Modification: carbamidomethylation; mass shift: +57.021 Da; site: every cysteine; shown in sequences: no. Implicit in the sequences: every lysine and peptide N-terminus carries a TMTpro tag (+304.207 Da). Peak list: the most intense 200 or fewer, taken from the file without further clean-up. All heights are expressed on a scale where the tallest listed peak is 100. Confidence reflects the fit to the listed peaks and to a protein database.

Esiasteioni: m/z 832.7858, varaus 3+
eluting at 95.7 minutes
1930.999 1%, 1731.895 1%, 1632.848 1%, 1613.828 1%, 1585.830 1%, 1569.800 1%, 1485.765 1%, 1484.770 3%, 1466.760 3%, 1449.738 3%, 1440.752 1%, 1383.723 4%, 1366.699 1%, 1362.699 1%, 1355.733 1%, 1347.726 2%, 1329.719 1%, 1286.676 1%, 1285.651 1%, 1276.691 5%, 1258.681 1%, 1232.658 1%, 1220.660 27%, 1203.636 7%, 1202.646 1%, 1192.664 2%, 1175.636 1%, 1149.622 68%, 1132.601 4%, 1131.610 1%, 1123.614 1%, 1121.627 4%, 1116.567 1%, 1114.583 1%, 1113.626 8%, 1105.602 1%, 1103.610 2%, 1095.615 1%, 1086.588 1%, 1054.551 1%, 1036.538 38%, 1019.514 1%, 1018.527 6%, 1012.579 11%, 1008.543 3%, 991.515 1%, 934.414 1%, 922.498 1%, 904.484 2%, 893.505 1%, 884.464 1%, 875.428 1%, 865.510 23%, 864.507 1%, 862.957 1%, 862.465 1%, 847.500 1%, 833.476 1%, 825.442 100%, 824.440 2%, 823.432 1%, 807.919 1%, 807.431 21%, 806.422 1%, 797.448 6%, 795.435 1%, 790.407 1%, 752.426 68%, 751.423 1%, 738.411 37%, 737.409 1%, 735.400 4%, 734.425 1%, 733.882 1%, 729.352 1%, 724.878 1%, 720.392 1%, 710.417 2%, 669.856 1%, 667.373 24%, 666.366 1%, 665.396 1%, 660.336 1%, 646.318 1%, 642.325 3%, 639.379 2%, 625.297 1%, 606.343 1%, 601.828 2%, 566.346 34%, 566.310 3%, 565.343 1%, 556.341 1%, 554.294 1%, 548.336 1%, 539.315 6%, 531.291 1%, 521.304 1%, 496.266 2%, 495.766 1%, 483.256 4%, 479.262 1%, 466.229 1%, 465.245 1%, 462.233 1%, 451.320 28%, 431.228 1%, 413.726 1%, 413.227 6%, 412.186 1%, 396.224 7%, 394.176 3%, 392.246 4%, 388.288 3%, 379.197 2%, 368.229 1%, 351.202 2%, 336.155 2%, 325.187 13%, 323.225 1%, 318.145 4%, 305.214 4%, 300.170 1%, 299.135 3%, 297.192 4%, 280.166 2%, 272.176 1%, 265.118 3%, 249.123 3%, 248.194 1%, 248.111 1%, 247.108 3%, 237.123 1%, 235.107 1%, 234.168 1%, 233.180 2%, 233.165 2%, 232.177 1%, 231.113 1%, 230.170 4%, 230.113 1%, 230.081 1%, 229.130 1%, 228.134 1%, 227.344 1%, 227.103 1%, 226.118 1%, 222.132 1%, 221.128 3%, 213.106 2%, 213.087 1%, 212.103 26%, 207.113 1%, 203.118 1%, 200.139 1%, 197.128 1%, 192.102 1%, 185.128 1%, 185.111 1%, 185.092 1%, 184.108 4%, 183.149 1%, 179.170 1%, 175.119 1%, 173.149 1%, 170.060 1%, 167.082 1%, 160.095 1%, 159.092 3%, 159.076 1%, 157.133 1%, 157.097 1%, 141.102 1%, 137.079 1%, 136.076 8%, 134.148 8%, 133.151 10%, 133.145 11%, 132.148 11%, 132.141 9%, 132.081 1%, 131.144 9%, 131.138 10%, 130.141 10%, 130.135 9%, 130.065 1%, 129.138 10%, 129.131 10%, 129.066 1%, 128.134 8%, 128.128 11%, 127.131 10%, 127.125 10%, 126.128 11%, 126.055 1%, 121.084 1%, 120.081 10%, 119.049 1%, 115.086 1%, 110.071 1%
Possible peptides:
  SFQASPNLAYTFIWDK, 0.99
PTMs: only the fixed ones
Bond coverage: 15 of 15
Protein match: Teneurin-2 (Tenm2, Q9R1K2)
Position in protein: 1113-1128
Organism: Rattus norvegicus
Order taken from the database: none
Interpreted peaks: 120.08 is imm(F), 121.08 is imm(F) M+1, 126.13 is tag reporter, 127.13 is tag reporter, 127.13 is tag reporter, 128.13 is tag reporter, 128.13 is tag reporter, 129.13 is tag reporter, 129.14 is tag reporter, 130.14 is tag reporter, 130.14 is tag reporter, 131.14 is tag reporter, 131.14 is tag reporter, 132.14 is tag reporter, 132.15 is tag reporter, 133.15 is tag reporter, 133.15 is tag reporter, 134.15 is tag reporter, 136.08 is imm(Y), 137.08 is imm(Y) M+1, 157.10 is SP-CO internal, 157.13 is LA-CO internal, 159.08 is AS internal, 159.09 is imm(W), 160.10 is imm(W) M+1, 167.08 is SP-H2O internal, 184.11 is PN-CO internal, 185.09 is SP internal, 185.11 is PN-CO internal M+1, 185.13 is LA internal, 200.14 is NL-CO internal, 207.11 is AY-CO internal, 212.10 is PN internal, 213.11 is PN internal M+1, 221.13 is TF-CO internal, 222.13 is TF-CO internal M+1, 228.13 is NL internal, 231.11 is TF-H2O internal, 235.11 is AY internal, 237.12 is YT-CO internal, 247.11 is YT-H2O internal, 248.11 is YT-H2O internal M+1, 249.12 is TF internal, 265.12 is YT internal, 272.18 is IW-CO internal, 299.14 is SPN internal, 300.17 is IW internal, 305.21 is whole tag, 318.15 is AYT-H2O internal, 325.19 is PNL internal, 336.16 is AYT internal, 392.25 is b1, 394.18 is YTF-H2O internal, 396.22 is PNLA internal, 412.19 is YTF internal, 451.32 is y1, 462.23 is NLAY internal, 521.30 is b2-H2O, 539.32 is b2, 548.34 is y2-H2O, 566.35 is y2, 639.38 is a3, 660.34 is PNLAYT internal, 667.37 is b3, 710.42 is a4, 735.40 is y3-NH3, 738.41 is b4, 752.43 is y3, 797.45 is a5, 807.43 is b5-H2O, 825.44 is b5, 847.50 is y4-H2O, 865.51 is y4, 904.48 is b6-H2O, 922.50 is b6, 1008.54 is a7, 1012.58 is y5, 1018.53 is b7-H2O, 1019.51 is b7-NH3, 1036.54 is b7, 1095.62 is y6-H2O, 1113.63 is y6, 1121.63 is a8, 1131.61 is b8-H2O, 1132.60 is b8-NH3, 1149.62 is b8, 1192.66 is a9, 1202.65 is b9-H2O, 1203.64 is b9-NH3, 1220.66 is b9, 1258.68 is y7-H2O, 1276.69 is y7, 1329.72 is y8-H2O, 1347.73 is y8, 1355.73 is a10, 1366.70 is b10-NH3, 1383.72 is b10, 1466.76 is b11-H2O, 1484.77 is b11, 1485.77 is b11 M+1, 1613.83 is b12-H2O, 1931.00 is b14

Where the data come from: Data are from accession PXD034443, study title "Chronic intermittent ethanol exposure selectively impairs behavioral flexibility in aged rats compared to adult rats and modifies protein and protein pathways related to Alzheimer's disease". Species of origin: Rattus norvegicus. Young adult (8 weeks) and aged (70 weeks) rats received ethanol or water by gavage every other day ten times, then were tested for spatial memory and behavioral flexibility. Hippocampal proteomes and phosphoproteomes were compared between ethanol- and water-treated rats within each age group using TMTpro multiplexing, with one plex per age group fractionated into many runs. The protein sample was treated with trypsin for digestion. What were the spectra measured on? Q Exactive HF.